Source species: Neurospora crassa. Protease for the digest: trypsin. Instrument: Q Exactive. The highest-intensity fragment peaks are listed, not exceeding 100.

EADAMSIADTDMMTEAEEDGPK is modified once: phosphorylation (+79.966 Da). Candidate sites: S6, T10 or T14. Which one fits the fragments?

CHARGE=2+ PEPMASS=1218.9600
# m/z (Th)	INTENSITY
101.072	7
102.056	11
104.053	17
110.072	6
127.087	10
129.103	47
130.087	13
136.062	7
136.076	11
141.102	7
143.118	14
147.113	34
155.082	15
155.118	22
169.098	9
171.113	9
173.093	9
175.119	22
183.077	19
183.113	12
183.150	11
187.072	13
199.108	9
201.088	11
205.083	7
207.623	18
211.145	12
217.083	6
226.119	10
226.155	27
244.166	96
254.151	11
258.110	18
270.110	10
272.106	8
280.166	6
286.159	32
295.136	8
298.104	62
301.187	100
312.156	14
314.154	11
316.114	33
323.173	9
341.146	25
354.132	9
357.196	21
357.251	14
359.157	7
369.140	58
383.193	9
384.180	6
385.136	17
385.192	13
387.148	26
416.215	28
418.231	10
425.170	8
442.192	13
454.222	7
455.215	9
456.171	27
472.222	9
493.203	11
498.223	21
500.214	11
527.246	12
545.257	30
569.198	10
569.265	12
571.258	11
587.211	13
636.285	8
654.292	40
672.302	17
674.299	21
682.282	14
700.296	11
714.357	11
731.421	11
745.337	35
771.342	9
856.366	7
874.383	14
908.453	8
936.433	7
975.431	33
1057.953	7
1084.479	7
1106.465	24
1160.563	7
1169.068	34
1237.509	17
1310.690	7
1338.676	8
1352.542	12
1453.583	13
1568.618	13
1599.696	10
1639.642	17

Placement on S6 fits y13 at 1453.583, y14 at 1568.618 and y15 at 1639.642; placement on T10 does not. Compatible with y9 at 975.431, y10 at 1106.465 and y15 at 1639.642: S6. Not compatible: T14. The location is S6: EADAMS[+79.9663]IADTDMMTEAEEDGPK.

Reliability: 0.99
Assigned peaks:
102.056	a1
104.053	immonium M
127.087	internal GP-CO
129.103	y1-H2O
130.087	y1-NH3
147.113	y1
155.082	internal GP
173.093	a2
183.077	b2-H2O
187.072	internal AD
201.088	b2
217.083	internal DT
226.155	y2-H2O
244.166	y2
258.110	internal ADA
270.110	internal DGP
298.104	b3-H2O
301.187	y3
316.114	b3
359.157	a4
369.140	b4-H2O
387.148	b4
416.215	y4
527.246	y5-H2O
545.257	y5
587.211	b6-H3PO4
674.299	y6
700.296	b7-H3PO4
745.337	y7
771.342	b8-H3PO4
856.366	y8-H2O
874.383	y8
975.431	y9
1106.465	y10
1237.509	y11
1352.542	y12
1453.583	y13
1568.618	y14
1639.642	y15